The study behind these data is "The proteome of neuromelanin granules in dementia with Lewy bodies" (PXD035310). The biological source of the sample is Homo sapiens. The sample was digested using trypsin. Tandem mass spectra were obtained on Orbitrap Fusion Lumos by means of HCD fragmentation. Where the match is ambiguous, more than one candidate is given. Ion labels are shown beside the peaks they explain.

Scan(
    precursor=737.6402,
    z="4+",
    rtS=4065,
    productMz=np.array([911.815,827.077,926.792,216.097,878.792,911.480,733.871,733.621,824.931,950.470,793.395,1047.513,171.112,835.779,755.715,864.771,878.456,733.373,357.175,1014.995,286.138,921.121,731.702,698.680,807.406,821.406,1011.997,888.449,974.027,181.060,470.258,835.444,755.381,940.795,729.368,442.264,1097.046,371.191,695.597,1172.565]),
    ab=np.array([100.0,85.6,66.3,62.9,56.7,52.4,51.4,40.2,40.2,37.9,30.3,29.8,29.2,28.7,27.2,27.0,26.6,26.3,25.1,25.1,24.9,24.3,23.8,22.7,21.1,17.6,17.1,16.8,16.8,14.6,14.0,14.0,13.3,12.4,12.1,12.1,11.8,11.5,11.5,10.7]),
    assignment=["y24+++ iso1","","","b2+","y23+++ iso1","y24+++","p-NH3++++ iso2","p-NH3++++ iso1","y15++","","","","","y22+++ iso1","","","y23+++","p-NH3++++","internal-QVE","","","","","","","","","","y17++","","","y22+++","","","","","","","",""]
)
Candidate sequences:
* SQVETDDLILK(+57.02)PGVVHVIDVDRGEEK (prob. 30%)
Precursor neutral mass: 2946.532 Da